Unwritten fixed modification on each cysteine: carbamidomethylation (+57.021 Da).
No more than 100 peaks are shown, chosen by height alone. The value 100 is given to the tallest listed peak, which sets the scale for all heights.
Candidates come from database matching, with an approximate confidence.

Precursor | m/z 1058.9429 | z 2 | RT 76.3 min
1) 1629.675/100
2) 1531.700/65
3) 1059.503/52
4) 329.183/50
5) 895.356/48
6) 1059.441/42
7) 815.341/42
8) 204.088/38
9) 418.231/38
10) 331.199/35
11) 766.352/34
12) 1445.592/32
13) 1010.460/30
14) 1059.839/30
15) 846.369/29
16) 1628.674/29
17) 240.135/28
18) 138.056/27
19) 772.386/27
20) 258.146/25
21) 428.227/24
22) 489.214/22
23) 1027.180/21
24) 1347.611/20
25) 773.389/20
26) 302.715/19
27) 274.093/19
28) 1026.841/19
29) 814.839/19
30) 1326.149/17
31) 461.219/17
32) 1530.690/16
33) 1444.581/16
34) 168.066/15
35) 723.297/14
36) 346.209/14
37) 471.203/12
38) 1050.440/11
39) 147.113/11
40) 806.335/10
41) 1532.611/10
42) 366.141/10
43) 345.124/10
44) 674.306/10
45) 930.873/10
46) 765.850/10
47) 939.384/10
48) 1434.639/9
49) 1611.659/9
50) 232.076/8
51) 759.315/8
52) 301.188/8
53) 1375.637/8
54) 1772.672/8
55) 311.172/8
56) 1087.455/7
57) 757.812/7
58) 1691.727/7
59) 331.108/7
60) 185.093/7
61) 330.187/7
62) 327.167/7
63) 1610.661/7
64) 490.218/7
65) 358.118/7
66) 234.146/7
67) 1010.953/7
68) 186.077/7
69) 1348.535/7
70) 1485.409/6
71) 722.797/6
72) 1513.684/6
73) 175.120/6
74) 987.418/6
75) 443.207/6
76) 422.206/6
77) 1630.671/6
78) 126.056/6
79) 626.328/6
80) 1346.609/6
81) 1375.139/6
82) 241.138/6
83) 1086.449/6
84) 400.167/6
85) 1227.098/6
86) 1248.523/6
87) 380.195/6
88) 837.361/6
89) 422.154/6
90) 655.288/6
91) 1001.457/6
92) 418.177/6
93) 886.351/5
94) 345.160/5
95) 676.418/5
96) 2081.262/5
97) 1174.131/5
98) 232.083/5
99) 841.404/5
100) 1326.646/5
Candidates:
1) GSLACPSPTCFS[Phospho]PQESPSK - 99%
Mods: phosphorylation on S12
Theoretical neutral mass: 2115.8643 Da
Backbone bonds with an ion: 11 of 18
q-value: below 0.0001
Precursor neutral mass: 2115.871 Da
Order not fixed by the main ion series: G1-L3, P6-S7, P8-C10, P13-E15
Assigned peaks: y(1) = 147.113, y(2) = 234.146, y(3) = 331.199, y(4) = 418.231, y(7) = 772.386, y(8) = 939.384, y(9) = 1086.449, y(12) = 1444.581, y(12)++ = 722.797, y(14) = 1628.674, y(14)++ = 814.839, b(3) = 258.146, b(4) = 329.183, b(5) = 489.214, y(8)-H3PO4 = 841.404, y(12)-H3PO4 = 1346.609, y(14)-H3PO4 = 1530.690, y(14)-H2O = 1610.661, y(14)-NH3 = 1611.659, y(14)-H3PO4++ = 765.850, b(3)-H2O = 240.135, b(4)-H2O = 311.172, b(5)-H2O = 471.203, b(7)-H2O = 655.288, a(4) = 301.188, a(5) = 461.219, precursor-NH3++ = 1050.440, int(CPS) = 345.124, int(LAC) = 345.160, b(3)-H2O isotope = 241.138, b(4) isotope = 330.187, b(5) isotope = 490.218, y(7) isotope = 773.389, y(9) isotope = 1087.455

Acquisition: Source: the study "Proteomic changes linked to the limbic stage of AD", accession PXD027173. This one is from Homo sapiens. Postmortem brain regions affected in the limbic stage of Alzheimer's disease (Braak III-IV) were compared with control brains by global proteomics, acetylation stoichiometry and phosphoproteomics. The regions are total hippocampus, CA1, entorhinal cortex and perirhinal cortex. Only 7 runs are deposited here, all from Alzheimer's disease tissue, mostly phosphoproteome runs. Sample conditions: material: brain tissue, perirhinal cortex; clinical group: Alzheimer's disease (Braak stage III-IV); extract: Fe(III)-IMAC phosphopeptide enrichment. The proteins underwent trypsin digestion. Run on Q Exactive HF, fragmented with HCD.